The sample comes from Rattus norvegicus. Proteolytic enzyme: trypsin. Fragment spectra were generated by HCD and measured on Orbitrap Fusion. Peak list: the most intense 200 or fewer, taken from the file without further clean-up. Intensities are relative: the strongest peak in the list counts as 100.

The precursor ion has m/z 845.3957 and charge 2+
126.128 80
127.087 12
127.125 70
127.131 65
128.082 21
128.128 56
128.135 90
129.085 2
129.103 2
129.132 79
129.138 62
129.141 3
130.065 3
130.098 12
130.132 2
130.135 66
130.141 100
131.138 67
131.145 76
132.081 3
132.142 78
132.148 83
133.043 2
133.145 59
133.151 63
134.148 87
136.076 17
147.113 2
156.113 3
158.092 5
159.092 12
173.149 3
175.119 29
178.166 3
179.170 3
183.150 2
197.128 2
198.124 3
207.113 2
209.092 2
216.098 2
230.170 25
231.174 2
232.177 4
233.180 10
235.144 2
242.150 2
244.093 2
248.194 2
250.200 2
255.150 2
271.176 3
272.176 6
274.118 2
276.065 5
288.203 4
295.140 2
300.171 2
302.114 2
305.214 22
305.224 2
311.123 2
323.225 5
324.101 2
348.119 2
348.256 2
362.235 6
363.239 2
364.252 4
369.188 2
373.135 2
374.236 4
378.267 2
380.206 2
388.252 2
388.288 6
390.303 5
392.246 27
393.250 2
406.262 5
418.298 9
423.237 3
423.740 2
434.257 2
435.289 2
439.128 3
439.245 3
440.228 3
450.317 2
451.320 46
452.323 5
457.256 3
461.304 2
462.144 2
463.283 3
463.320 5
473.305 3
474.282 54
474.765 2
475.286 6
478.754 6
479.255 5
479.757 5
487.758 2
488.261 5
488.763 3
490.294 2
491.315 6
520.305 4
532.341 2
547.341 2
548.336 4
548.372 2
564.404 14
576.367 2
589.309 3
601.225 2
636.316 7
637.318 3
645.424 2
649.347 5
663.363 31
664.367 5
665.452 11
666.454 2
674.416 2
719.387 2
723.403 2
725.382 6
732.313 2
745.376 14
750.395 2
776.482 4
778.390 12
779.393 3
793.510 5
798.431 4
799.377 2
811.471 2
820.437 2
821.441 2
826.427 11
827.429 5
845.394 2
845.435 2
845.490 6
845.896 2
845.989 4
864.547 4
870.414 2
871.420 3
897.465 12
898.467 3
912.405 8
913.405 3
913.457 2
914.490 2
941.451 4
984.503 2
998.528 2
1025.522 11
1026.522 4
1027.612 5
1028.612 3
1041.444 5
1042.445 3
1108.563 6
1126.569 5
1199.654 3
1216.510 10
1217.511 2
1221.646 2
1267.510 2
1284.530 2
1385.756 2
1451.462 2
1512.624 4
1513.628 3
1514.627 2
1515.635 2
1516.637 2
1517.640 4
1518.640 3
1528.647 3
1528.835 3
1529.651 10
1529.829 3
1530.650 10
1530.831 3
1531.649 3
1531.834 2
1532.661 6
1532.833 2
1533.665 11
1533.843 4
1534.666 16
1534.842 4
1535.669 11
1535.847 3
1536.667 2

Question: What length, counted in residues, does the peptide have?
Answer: Length: 10 residues.

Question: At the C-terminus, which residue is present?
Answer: The residue is arginine (R).

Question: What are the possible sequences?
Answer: (tmtpro)-TNEEYC(cam)DWIR - very strong

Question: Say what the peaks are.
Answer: 126.128 tag reporter | 127.125 tag reporter | 127.131 tag reporter | 128.128 tag reporter | 128.135 tag reporter | 129.132 tag reporter | 129.138 tag reporter | 129.141 tag reporter | 130.132 tag reporter | 130.135 tag reporter | 130.141 tag reporter | 131.138 tag reporter | 131.145 tag reporter | 132.142 tag reporter | 132.148 tag reporter | 133.043 Imm-C(cam) | 133.145 tag reporter | 133.151 tag reporter | 134.148 tag reporter | 136.076 Imm-Y | 158.092 y1-NH3 | 159.092 Imm-W | 175.119 y1 | 271.176 y2-NH3 | 288.203 y2 | 305.214 whole tag | 373.135 internal NEE | 378.267 a1 | 406.262 b1 | 439.128 internal YC(cam)D | 457.256 y3-NH3 | 462.144 internal C(cam)DW | 474.282 y3 | 475.286 y3 isotope | 520.305 b2 | 589.309 y4 | 649.347 b3 | 732.313 y5-NH3 | 750.395 a4 | 778.390 b4 | 779.393 b4 isotope | 845.394 precursor++ | 845.896 precursor++ isotope | 912.405 y6 | 913.405 y6 isotope | 913.457 a5 | 941.451 b5 | 1041.444 y7 | 1042.445 y7 isotope | 1216.510 b7 | 1217.511 b7 isotope | 1267.510 y9-NH3 | 1284.530 y9

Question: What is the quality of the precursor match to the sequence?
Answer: The calculated m/z equals 845.3967; accordingly, the error equals -1.2 ppm.